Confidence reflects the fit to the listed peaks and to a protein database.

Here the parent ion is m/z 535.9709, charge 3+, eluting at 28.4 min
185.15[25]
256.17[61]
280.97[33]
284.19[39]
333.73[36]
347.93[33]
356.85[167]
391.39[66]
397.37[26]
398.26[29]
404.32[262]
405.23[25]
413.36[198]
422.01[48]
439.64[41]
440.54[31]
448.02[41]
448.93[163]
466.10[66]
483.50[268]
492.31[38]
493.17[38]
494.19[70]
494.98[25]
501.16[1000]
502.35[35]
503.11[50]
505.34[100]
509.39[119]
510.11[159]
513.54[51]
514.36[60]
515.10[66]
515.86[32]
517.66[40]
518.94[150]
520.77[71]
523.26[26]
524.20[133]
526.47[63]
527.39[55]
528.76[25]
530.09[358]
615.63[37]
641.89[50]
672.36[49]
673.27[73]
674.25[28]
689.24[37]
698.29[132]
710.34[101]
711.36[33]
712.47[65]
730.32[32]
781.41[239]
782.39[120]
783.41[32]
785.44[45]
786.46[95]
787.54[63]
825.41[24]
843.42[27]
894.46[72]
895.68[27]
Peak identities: y6 710.34, y7 781.41, y7^2 391.39, y8 894.46, b6 712.47, b6^2 356.85, b7 825.41, b7^2 413.36, b8^2 448.93, b9^2 492.31, b7-18^2 404.32, b9-18^2 483.50, b10-18^2 518.94, prec-18^3 530.09, y6 13C 711.36, y7 13C 782.39
Peptide candidates:
#1 RIINNTLASAYLEK | probable
Molecular formula: C71H120N20O22; Calculated monoisotopic mass: 1604.8886 Da; Precursor error: +1.4 ppm; Intensity explained: 40%; Cleavages seen: 4 of 13; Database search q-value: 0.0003; Precursor neutral mass: 1604.891 Da

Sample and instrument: The sample was taken from Eubacterium limosum. Recorded for this sample: strain: ATCC 8486; genome: CP019962.1; material: cells; treatment: gamma-butyrobetaine as growth substrate; dose: 50 mM; medium: defined anaerobic low salt medium. Digestion enzyme: trypsin. Data were collected on Orbitrap Fusion. MS2 resolution: low (0.5 m/z tolerance).